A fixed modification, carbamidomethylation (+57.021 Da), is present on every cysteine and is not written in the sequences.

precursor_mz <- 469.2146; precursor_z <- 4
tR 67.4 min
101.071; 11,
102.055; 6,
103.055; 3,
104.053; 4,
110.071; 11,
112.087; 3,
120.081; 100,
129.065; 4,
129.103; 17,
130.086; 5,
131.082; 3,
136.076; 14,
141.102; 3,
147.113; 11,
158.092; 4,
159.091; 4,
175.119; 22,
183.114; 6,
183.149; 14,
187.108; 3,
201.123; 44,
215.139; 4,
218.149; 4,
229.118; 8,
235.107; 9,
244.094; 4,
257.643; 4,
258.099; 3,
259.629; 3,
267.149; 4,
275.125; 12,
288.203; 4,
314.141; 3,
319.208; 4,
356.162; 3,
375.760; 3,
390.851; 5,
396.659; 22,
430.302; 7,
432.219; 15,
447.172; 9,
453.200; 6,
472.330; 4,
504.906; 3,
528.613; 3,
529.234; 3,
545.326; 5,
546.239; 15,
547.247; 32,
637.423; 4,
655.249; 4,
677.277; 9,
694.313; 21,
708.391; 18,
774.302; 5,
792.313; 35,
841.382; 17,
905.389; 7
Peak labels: 175.119 [y1], 432.219 [y3], 547.247 [y4], 694.313 [y5], 841.382 [y6], 275.125 [b2], 447.172 [b4], 546.239 [b5], 677.277 [b6], 792.313 [b7], 396.659 [b7++], 905.389 [b8], 453.200 [b8++], 158.092 [y1-NH3], 529.234 [y4-H2O], 774.302 [b7-H2O], 201.123 [int(DL-CO)], 229.118 [int(DL)], 244.094 [int(DQ)], 101.071 [Q immonium], 102.055 [E immonium], 104.053 [M immonium], 110.071 [H immonium], 112.087 [R-NH3 immonium], 120.081 [F immonium]
Peptide matches: {"HHGDVMDLQFFDQER": "confident, 99%"}
Mods: none | Intensity explained: 69% | Backbone bonds with an ion: 11 of 14 | From protein: Nucleoporin Nup43 (NUP43, Q8NFH3) | Protein positions: 73-87 | Species: Homo sapiens | Order taken from the database: G3-D4, Q13-E14

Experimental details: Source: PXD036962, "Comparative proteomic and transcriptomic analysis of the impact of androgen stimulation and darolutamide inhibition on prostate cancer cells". Organism of origin: Homo sapiens. Recorded for this sample: strain: VCaP; material: prostate cancer cell line. Peptides were produced with trypsin as the protease. Setup: Q Exactive Plus, HCD.